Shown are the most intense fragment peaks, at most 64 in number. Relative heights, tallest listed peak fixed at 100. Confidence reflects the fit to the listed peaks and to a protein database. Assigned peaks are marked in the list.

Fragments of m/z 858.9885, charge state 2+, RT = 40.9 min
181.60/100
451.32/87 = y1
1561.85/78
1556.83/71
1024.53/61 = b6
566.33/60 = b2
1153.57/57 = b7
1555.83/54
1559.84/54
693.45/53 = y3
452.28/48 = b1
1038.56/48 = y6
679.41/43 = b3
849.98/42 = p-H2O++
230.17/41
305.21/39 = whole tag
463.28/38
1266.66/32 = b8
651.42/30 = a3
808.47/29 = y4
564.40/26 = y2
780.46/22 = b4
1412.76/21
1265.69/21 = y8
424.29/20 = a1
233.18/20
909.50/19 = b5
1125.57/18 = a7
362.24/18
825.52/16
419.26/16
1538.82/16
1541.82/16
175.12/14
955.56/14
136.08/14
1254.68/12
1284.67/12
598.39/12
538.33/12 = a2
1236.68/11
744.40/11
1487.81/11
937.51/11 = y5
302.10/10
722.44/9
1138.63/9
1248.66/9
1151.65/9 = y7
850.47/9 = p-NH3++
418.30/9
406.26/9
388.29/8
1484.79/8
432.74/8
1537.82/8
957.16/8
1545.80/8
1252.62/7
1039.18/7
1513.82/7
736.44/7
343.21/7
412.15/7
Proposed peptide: [+304.2071]-FNITEDELK[+304.2071]
Reliability: 0.99
PTMs: a TMTpro tag on the N-terminus and a TMTpro tag on K9
Elemental formula: C65[13C]14H127N13[15N]4O24
Monoisotopic mass: 1715.9591 Da
Precursor mass error: +2.0 ppm
Bond coverage: 8 of 8
Protein match: Nucleolin (Ncl, P09405)
Position in protein: 404-412
Measured neutral mass: 1715.962 Da
Residues the ladder does not order: none

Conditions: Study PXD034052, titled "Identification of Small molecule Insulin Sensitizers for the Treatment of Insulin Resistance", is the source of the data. The specimen is from Mus musculus. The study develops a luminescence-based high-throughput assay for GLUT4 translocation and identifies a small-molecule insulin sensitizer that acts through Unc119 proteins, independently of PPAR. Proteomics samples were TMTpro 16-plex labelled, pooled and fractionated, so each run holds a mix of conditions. The proteins were cleaved with trypsin. Setup: Orbitrap Eclipse, HCD.